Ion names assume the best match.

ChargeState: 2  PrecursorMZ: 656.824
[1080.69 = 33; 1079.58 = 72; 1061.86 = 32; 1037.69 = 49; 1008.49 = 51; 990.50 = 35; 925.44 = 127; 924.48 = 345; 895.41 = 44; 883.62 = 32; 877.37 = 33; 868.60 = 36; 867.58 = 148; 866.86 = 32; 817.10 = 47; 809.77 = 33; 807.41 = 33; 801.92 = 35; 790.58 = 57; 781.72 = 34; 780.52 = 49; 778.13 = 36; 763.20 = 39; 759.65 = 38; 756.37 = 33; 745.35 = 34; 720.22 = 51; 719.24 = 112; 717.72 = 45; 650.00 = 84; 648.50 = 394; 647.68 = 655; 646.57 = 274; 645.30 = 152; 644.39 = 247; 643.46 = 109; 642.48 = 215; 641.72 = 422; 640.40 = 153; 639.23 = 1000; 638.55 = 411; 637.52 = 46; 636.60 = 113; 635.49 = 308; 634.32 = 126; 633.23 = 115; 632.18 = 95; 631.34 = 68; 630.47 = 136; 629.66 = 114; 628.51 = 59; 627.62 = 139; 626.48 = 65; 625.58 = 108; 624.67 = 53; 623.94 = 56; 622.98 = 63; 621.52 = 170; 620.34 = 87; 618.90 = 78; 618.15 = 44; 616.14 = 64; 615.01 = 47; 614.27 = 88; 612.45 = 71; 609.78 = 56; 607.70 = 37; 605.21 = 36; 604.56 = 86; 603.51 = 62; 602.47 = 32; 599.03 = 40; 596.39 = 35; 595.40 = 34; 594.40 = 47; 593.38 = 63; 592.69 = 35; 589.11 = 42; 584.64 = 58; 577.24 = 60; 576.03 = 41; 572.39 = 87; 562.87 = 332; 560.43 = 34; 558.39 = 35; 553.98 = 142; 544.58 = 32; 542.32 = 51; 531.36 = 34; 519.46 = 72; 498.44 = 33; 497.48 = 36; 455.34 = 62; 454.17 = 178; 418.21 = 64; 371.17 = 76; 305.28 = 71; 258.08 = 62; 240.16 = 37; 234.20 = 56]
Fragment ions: 234.20 = y2, 305.28 = y3, 633.23 = y6, 780.52 = y7, 867.58 = y8, 924.48 = y9, 1037.69 = y10, 562.87 = y11++, 895.41 = b9, 1008.49 = b10, 1079.58 = b11, 553.98 = y11-H2O++, 604.56 = y12-H2O++, 258.08 = b3-H2O, 371.17 = b4-H2O, 877.37 = b9-H2O, 990.50 = b10-H2O, 647.68 = prec-H2O++, 868.60 = y8 isotope, 925.44 = y9 isotope, 1080.69 = b11 isotope
Best candidate: STSLGSM(+15.99)SQLASK
ID confidence: 0.99
Also possible: none close
Modified residues: oxidation on M7; Monoisotopic mass: 1311.6340 Da; Matched intensity: 25%; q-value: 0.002; Neutral mass: 1311.633 Da; Residues the ladder does not order: S1-T2, S8-Q9, S12-K13

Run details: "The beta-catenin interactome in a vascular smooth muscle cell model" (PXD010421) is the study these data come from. The sample analysed here came from Rattus norvegicus. Conditions of this sample: strain: A10 (ATCC CRL-1476); material: aortic vascular smooth muscle cells; medium: high glucose DMEM with 10% fetal bovine serum; treatment: anti-beta-catenin antibody pull-down; extract: immunoprecipitate eluate. The peptides result from digestion with trypsin. Fragment spectra were generated by CID and measured on LTQ Orbitrap Elite. Low-resolution MS/MS; allow 0.5 m/z on fragment masses.